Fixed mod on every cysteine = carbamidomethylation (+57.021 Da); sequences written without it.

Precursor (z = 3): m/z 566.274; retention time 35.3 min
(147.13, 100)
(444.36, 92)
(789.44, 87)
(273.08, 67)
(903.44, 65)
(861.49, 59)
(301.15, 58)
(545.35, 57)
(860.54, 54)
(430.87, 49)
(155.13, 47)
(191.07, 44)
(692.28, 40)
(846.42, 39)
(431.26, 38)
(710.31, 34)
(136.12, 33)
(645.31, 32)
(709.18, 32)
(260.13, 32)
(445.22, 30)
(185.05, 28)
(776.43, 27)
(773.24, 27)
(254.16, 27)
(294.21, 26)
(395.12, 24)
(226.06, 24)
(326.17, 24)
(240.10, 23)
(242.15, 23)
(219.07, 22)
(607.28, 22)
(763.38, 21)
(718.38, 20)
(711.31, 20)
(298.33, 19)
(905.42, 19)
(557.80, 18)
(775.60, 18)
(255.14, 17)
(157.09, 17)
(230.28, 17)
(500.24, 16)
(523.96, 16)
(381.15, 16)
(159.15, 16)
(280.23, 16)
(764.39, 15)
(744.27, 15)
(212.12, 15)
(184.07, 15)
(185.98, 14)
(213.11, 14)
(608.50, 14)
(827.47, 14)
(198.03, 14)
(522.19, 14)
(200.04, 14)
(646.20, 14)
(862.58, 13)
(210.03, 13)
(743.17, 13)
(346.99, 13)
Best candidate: HYM(ox)M(ox)GGKPGVYPSLK 0.99
Calculated mass: 1695.8113 Da
Matched intensity: 34%
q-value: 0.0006
From protein: Uncharacterized protein (AB1Y20_008393, A0AB34ISZ6)
Organism: Prymnesium parvum
Neutral mass: 1695.800 Da
Order not shown by the fragments: H1-Y2, G9-V10, P12-S13
Explained peaks: 136.12: Imm-Y, 147.13: y1, 242.15: y2-H2O, 260.13: y2, 273.08: a2, 298.33: b4^2+, 301.15: b2, 430.87: y8^2+, 444.36: y4, 445.22: y4 13C, 607.28: y5, 709.18: b6, 763.38: y7, 860.54: y8

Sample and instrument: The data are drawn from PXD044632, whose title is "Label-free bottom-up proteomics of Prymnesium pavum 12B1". The sample is from Prymnesium parvum. Sample conditions: strain: 12B1; material: lyophilized cell pellet; extract: tryptic peptides (urea/SDS lysate). Proteolytic enzyme: trypsin. The peptide ions were fragmented by HCD; the mass spectrometer was Orbitrap Fusion. MS2 resolution: low (0.5 m/z tolerance).